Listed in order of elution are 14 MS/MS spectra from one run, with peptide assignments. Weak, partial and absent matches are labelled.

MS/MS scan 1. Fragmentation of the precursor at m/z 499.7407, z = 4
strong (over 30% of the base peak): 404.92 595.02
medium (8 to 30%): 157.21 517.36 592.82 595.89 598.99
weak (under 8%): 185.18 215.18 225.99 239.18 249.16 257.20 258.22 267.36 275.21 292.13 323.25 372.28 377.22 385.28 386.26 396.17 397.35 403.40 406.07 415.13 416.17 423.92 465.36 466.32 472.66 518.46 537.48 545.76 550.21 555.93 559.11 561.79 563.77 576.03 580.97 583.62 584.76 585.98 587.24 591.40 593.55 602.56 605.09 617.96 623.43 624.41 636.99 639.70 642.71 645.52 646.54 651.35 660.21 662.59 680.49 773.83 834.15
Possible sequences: none found

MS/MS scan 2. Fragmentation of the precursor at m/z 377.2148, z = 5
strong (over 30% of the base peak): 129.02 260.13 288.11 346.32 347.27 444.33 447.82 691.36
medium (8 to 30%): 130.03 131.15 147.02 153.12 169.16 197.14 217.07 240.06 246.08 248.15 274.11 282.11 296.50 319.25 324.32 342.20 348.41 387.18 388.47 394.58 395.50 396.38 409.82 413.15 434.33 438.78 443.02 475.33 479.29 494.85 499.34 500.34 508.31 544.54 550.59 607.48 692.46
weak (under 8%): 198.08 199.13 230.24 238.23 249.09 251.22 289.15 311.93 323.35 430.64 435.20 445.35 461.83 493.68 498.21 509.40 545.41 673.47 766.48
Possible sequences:
* LC[+71.0371]VLHEKTPVSEKVTK - 70%
Labelled peaks: 444.33: y8(2+); 447.82: b7(2+); 346.32: y6(2+); 288.11: b2; 129.02: y1-H2O; 260.13: a2; 691.36: y6; 248.15: y2; 387.18: b3; 147.02: y1; 475.33: y4; 319.25: b5(2+); 692.46: y6+i; 494.85: y9(2+); 238.23: y4(2+); 498.21: b8(2+); 766.48: b6

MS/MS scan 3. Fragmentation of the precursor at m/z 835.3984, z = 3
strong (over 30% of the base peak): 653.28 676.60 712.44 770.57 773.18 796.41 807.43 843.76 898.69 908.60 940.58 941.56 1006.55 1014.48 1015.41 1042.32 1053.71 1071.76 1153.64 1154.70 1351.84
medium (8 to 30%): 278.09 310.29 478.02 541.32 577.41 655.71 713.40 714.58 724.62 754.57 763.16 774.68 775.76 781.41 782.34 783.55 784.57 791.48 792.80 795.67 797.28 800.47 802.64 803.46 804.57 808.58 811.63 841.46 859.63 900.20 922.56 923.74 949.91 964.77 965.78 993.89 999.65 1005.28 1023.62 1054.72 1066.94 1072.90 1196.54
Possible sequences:
* ISYNPDEPSKPSNIESATKNYK with a sodium ion in place of a proton (+21.982 Da) (unlocalised) - 90%
Labelled peaks: 940.58: y8; 1014.48: y18(2+); 1153.64: b10; 941.56: y8+i; 712.44: b6; 1154.70: b10+i; 1053.71: y9; 1351.84: y12; 653.28: y5; 676.60: y12(2+); 811.63: y7; 922.56: y8-H2O; 1196.54: y21(2+); 1005.28: y18-H2O(2+); 714.58: y19(3+); 841.46: b7; 713.40: b6+i; 724.62: y6; 310.29: y2; 1054.72: y9+i; 577.41: b10(2+)

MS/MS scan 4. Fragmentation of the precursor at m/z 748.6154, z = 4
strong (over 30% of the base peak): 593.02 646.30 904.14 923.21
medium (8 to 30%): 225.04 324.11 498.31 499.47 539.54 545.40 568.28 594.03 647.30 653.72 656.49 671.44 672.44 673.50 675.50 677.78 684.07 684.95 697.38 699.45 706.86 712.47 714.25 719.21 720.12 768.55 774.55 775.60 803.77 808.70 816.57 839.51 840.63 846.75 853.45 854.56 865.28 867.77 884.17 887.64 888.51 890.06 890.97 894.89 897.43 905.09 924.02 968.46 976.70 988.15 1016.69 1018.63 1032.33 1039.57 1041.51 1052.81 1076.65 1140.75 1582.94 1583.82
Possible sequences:
* SHVEDGDVAEAPRAEQDPAELKTQLER picked at isotope +1 - 95%
Order taken from the database: S1-H2, E4-D5, G6-V8, A11-D17, P18-A19, Q24-R27
Labelled peaks: 593.02: y10(2+); 904.14: b17(2+); 646.30: y5; 923.21: y25(3+); 890.06: y24(3+); 225.04: b2; 774.55: y6; 647.30: y5+i; 324.11: b3; 1076.65: y19(2+); 894.89: b17-H2O(2+); 1052.81: b20(2+); 887.64: y7; 545.40: y4; 846.75: b16(2+) or y23(3+); 568.28: b5; 976.70: y17(2+); 1039.57: b10; 1041.51: y18(2+); 988.15: b19(2+); 839.51: b8; 808.70: y22(3+); 775.60: y6+i; 1016.69: y8

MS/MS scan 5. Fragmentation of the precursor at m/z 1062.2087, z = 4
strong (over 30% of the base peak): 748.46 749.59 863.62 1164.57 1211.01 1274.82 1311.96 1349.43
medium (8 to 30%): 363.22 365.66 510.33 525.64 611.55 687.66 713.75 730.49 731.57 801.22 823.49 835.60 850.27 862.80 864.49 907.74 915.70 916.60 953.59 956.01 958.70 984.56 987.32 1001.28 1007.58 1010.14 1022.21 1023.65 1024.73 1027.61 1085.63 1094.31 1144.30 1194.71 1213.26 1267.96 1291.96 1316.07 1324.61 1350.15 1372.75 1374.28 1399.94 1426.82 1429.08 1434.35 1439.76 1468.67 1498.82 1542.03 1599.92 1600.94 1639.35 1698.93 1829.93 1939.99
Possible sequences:
* TVTN[+0.9840]AEGHTETTKEVVKSEDGSDC[+57.0215]GDADFDWDHTFSTR - 40%
* TVTNAEGHTETTKEVVKSEDGSDC[+57.0215]GDADFDWDHTFSTR picked at isotope +1 - 5%
Labelled peaks (top candidate): 748.46: y6; 1311.96: y10; 863.62: y7; 749.59: y6+i; 1164.57: y9; 1349.43: y36(3+); 1274.82: y22(2+); 525.64: y8(2+); 1599.92: b15; 731.57: y6-NH3; 915.70: y15(2+); 1542.03: b29(2+); 611.55: y5; 1022.21: b19(2+); 510.33: y4; 1426.82: y11; 864.49: y7+i; 1829.93: y15; 1600.94: b15+i; 835.60: y14(2+); 363.22: y3; 1023.65: b10-H2O; 730.49: y6-H2O; 1698.93: b16; 850.27: b16(2+) or y22(3+)

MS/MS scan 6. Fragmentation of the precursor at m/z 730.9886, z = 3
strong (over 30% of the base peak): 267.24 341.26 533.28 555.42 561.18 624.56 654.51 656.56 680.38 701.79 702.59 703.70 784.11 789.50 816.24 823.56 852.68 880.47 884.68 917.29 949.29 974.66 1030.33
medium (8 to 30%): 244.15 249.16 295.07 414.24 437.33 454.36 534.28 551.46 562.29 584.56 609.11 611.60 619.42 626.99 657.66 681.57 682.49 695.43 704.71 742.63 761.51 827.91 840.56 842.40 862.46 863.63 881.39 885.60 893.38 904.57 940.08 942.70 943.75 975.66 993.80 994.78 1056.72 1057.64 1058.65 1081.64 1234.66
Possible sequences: no peptide assigned

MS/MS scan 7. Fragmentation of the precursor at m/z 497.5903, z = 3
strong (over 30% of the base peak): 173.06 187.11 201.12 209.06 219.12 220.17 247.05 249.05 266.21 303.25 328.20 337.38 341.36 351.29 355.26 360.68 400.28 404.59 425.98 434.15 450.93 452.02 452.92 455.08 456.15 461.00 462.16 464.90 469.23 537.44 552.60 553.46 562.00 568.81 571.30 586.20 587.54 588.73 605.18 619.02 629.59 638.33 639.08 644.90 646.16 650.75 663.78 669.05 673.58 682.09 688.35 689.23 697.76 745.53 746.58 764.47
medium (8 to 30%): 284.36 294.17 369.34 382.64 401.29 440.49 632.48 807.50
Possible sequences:
* PGTLSDLSDLHAHK - 99%
Peptide ends: one end was not made by the enzyme
Order taken from the database: P1-G2, T3-L4, S8-D9, L10-H11, H13-K14
Labelled peaks: 571.30: b6; 562.00: y10(2+); 461.00: y8(2+); 669.05: y12(2+); 456.15: b5; 605.18: y5; 568.81: b11(2+); 355.26: y3; 807.50: y7; 369.34: b4; 284.36: y2

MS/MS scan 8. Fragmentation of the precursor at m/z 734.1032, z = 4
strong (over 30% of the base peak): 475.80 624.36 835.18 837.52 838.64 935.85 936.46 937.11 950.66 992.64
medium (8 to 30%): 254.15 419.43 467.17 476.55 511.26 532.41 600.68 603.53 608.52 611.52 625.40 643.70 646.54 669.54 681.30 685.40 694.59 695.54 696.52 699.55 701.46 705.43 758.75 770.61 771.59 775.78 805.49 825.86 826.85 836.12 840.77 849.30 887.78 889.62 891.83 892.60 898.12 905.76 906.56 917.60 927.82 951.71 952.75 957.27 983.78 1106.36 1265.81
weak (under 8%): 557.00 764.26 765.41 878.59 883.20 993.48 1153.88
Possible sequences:
* RPQELVNLLSDPDQGVEVTGHYETAK, carrying a calcium ion in place of two protons (+37.947 Da) at an undetermined site - 90%
Labelled peaks: 835.18: y15(2+); 837.52: b7; 935.85: y17(2+); 950.66: b8; 624.36: b5 or y17(3+); 992.64: y18(2+); 475.80: b8(2+); 838.64: b7+i; 695.54: a6; 951.71: b8+i; 906.56: y8; 1106.36: y20(2+); 805.49: y7; 892.60: y16(2+); 419.43: b7(2+); 511.26: b4; 1265.81: b11; 611.52: y5; 758.75: b13(2+); 532.41: b9(2+); 705.43: b6-H2O; 254.15: b2; 557.00: y15(3+); 1153.88: b21-NH3(2+)

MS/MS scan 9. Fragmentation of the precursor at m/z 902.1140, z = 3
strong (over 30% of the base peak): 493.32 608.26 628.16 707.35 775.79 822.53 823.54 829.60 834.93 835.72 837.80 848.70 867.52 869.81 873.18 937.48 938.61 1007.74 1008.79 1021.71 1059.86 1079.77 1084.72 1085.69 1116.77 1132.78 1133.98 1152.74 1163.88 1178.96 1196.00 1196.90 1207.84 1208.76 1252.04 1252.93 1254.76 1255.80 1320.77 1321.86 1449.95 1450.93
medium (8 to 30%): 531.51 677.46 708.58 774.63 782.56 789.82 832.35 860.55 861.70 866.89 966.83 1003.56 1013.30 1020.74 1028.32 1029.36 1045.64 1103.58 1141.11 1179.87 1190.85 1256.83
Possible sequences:
* TVLSANADHVAQIEGLM[+15.9949]DDVDFKAK picked at isotope +1 - 85%
* TVLSANADHVAQ[+0.9840]IEGLM[+15.9949]DDVDFKAK - 10%
Order taken from the database: T1-V2, S4-A5, A7-D8, H9-V10, Q12-I13, G15-L16, F22-K25
Labelled peaks (top candidate): 1196.00: y22(2+); 937.48: y8; 1084.72: y9; 1254.76: y11; 493.32: y4; 1079.77: b11; 1255.80: y11+i; 608.26: y5; 1321.86: b13+i; 938.61: y8+i; 822.53: y7; 1320.77: b13; 1085.69: y9+i; 707.35: y6; 1252.04: y23(2+); 1059.86: y19(2+); 848.70: y15(2+); 1449.95: b14; 1116.77: y20(2+); 1450.93: b14+i; 966.83: y17(2+)

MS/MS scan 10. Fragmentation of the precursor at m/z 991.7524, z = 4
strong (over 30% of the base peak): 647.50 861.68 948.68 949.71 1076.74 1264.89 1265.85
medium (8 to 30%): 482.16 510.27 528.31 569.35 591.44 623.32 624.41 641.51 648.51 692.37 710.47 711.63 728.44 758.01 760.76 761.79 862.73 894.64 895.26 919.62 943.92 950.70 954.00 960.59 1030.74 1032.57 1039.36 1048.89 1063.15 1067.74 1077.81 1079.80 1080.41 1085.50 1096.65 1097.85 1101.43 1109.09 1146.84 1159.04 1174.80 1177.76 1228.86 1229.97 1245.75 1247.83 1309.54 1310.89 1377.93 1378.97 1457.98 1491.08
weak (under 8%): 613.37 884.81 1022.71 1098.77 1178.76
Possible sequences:
* EGFGHLSPTGNTEFWLGNEKIHLISTQSTIPYVLR with a sodium ion in place of a proton (+21.982 Da) (unlocalised) - 40%
Labelled peaks: 647.50: y5; 948.68: y8; 861.68: y7; 1076.74: y9; 949.71: y8+i; 1264.89: y11; 728.44: b7; 641.51: b6; 1177.76: y10; 648.51: y5+i; 1377.93: y12; 710.47: b7-H2O; 862.73: y7+i; 1228.86: b22-H2O(2+); 1077.81: y9+i; 1048.89: b19(2+); 1245.75: y21(2+); 1378.97: y12+i; 1491.08: y13; 1067.74: y18(2+); 528.31: b5; 1247.83: y11-NH3; 711.63: b7-H2O+i; 1178.76: y10+i; 613.37: a6

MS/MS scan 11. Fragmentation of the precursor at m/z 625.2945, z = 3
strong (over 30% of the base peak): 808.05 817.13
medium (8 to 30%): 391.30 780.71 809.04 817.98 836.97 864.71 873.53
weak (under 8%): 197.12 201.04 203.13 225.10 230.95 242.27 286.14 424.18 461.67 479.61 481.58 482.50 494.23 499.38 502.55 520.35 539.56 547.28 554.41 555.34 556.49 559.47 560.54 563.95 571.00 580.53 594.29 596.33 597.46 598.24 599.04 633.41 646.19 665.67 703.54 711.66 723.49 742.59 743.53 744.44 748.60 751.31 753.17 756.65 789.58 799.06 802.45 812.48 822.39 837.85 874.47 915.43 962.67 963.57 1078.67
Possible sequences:
* KIPNPDFFEDLEPFK plus a calcium ion in place of two protons (+37.947 Da), site not determined - 90%
Labelled peaks: 817.13: y13(2+); 808.05: y13-H2O(2+); 873.53: y14(2+); 391.30: y3; 864.71: b14(2+) or y14-H2O(2+); 915.43: y7; 812.48: b7; 633.41: y5; 242.27: b2; 520.35: y4

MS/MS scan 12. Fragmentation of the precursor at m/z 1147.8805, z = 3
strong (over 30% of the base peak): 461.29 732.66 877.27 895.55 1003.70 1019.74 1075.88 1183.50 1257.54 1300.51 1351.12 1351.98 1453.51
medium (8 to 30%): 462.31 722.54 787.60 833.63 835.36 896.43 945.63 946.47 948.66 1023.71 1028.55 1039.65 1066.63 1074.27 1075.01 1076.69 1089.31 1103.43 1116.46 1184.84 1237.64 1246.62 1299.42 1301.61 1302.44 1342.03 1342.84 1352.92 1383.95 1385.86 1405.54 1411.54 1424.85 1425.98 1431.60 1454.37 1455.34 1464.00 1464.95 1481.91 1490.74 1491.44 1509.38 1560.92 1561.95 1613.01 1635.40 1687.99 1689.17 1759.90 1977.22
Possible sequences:
* AFTSEGFTSFSQIFHSSDLAIRDTFADASQ[+0.9840]R picked at isotope +1 - 85%
Order taken from the database: A1-E5, S11-I13, F14-H15, S16-D18, L19-R31
Labelled peaks: 1351.12: y24(2+); 1019.74: y18(2+); 1453.51: y26(2+); 1300.51: y23(2+); 1183.50: y21(2+); 1075.88: b10; 1257.54: y22(2+); 1689.17: b15+i; 1687.99: b15; 1424.85: y25(2+); 1076.69: b10+i; 1977.22: b18; 1385.86: b13-H2O; 722.54: b7-H2O

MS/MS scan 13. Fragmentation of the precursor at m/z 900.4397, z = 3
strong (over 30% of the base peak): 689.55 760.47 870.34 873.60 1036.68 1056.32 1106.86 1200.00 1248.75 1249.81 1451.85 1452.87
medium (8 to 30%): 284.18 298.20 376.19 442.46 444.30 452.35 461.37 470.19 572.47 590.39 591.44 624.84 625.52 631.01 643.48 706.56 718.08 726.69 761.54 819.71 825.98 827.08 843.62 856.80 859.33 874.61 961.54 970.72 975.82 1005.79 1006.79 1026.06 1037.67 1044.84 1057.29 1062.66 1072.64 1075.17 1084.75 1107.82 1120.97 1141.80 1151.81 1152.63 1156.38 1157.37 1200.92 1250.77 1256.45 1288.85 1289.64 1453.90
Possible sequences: none found

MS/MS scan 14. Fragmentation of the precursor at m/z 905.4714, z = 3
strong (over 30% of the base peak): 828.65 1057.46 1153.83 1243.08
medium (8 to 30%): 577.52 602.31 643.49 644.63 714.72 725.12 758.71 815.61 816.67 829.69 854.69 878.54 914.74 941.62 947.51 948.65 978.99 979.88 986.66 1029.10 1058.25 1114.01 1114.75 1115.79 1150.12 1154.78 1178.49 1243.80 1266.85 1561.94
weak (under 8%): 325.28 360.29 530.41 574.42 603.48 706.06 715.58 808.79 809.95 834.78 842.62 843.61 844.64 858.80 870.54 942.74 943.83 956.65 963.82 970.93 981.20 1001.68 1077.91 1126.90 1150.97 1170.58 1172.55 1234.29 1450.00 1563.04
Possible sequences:
* MVEEIGVELVVLDLPDLPEDQLAR with a sodium ion in place of a proton (+21.982 Da) (unlocalised) - 40%
Labelled peaks: 1057.46: y19(2+) or b19(2+); 1243.08: y22(2+); 828.65: y7; 1153.83: y10; 1114.01: y20(2+); 978.99: y17(2+); 1178.49: y21(2+) or b21(2+); 602.31: b5 or y5; 1154.78: y10+i; 941.62: y8; 914.74: y16(2+); 577.52: y10(2+); 829.69: y7+i; 758.71: b7 or y13(2+); 725.12: b13(2+); 1114.75: b20(2+); 878.54: b16-H2O(2+); 1561.94: b14; 1266.85: y11; 574.42: a5; 808.79: y14(2+); 360.29: b3; 1563.04: b14+i; 942.74: y8+i

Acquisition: Sample from Ovis aries. Experimental condition: strain: Ile-de-France; material: granulosa cells from preovulatory follicles; fraction: gel band 1. The enzyme used for digestion was trypsin. Source instrument: LTQ Orbitrap Velos. Fragments were measured at unit resolution, so match them within 0.5 m/z.